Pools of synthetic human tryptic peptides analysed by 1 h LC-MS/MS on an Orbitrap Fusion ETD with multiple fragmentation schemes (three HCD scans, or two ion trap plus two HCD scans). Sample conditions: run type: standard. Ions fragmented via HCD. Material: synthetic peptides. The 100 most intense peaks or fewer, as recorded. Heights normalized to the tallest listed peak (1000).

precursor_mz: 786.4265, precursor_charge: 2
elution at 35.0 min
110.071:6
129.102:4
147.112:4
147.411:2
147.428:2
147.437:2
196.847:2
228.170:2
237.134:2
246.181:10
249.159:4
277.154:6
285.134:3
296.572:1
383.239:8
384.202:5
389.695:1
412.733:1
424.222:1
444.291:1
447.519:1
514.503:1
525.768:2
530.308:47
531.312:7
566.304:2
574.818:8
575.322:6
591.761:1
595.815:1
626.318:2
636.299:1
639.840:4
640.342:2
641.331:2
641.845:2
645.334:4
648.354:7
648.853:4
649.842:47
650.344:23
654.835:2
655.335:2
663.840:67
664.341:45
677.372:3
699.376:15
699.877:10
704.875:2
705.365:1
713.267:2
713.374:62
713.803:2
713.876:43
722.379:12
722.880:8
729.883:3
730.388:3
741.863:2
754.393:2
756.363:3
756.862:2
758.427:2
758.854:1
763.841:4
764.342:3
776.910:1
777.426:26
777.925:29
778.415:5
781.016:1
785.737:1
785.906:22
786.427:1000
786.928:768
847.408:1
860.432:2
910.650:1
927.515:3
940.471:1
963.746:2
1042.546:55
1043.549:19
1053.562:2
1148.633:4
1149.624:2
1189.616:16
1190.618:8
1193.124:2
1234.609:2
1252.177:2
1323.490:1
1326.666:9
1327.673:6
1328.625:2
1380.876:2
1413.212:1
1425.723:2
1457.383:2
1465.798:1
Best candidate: LYFPRHLDFHVK, probability 99%
Mods: none
Theoretical neutral mass: 1570.8409 Da
Backbone bonds with an ion: 9 of 11
Stretches of unproven order: P4-R5, H6-L7
Ion assignments: 147.11 -> y1 | 246.18 -> y2 | 383.24 -> y3 | 530.31 -> y4 | 645.33 -> y5 | 1148.63 -> y9 | 574.82 -> y9 2+ | 648.35 -> y10 2+ | 729.88 -> y11 2+ | 277.15 -> b2 | 424.22 -> b3 | 677.37 -> b5 | 927.52 -> b7 | 1042.55 -> b8 | 1189.62 -> b9 | 1326.67 -> b10 | 663.84 -> b10 2+ | 713.37 -> b11 2+ | 129.10 -> y1-H2O | 228.17 -> y2-H2O | 566.30 -> y9-NH3 2+ | 639.84 -> y10-NH3 2+ | 654.84 -> b10-H2O 2+ | 249.16 -> a2 | 777.43 -> p-H2O 2+ | 786.43 -> p 2+ | 237.13 -> internal HV | 285.13 -> internal FH | 384.20 -> internal FHV | 110.07 -> immonium H | 531.31 -> y4 isotope | 575.32 -> y9 2+ isotope | 640.34 -> y10-NH3 2+ isotope | 648.85 -> y10 2+ isotope | 655.34 -> b10-H2O 2+ isotope | 664.34 -> b10 2+ isotope | 713.88 -> b11 2+ isotope | 730.39 -> y11 2+ isotope | 777.93 -> p-H2O 2+ isotope | 786.93 -> p 2+ isotope | 1043.55 -> b8 isotope | 1190.62 -> b9 isotope | 1327.67 -> b10 isotope